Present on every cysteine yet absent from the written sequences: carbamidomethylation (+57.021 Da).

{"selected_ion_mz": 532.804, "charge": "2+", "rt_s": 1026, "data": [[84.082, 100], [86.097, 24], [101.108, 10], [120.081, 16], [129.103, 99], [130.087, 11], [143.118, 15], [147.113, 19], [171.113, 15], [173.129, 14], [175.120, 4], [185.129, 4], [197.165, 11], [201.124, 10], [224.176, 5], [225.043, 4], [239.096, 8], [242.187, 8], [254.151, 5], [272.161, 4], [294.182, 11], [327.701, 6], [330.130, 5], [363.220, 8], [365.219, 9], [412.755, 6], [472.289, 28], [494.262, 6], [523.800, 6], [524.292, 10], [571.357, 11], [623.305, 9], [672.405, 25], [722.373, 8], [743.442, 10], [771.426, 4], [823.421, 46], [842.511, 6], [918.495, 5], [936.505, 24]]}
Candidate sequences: {"KLTVEEAFK": "near certain, 99%"}
Chemical formula: C49H81N11O15
Calculated monoisotopic mass: 1063.5914 Da
Matched intensity: 69%
Cleavages seen: 8 of 8
From protein: Epiplakin (EPPK1, P58107)
Neutral mass: 1063.593 Da
Stretches of unproven order: none
Peak annotations: 84.082 is K-17 immonium; 129.103 is y1-18; 823.421 is y7; 936.505 is y8; 86.097 is L/I immonium; 147.113 is y1; 120.081 is F immonium; 294.182 is y2; 130.087 is y1-17; 101.108 is a1; 524.292 is p-17^2; 623.305 is y5; 365.219 is y3; 242.187 is b2; 722.373 is y6; 494.262 is y4; 523.800 is p-18^2; 224.176 is b2-18; 330.130 is internal-EEA; 918.495 is b8; 771.426 is b7

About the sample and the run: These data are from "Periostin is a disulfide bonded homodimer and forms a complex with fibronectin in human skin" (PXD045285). Material from Homo sapiens was analysed. Sample conditions: material: skin; fraction: upper gel band. The protease used was trypsin. Fragmentation: HCD; instrument: Orbitrap Eclipse.